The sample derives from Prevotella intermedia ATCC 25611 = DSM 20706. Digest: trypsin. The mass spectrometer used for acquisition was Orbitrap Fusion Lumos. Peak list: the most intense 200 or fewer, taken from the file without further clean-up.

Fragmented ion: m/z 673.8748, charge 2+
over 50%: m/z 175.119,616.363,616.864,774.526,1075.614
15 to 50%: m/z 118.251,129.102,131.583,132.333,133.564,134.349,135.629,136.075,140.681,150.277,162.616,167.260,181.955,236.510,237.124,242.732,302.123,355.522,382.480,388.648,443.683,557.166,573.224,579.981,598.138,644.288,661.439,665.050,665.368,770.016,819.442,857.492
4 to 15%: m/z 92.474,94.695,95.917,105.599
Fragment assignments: 175.119 = y1 +R | 661.439 = y5 | 774.526 = y6 +I | 1075.614 = y9 +GED | 616.363 = y10^2 +R | 573.224 = b5 | 665.368 = parent-NH3^2 | 616.864 = y10^2 isotope
Candidate sequences:
* DRGEDILLLFR: 99%
Modifications: none | Calculated mass: 1345.7354 Da | Error: -0.3 ppm | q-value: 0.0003 | Neutral mass: 1345.735 Da | Order not shown by the fragments: G3-D5, L7-F10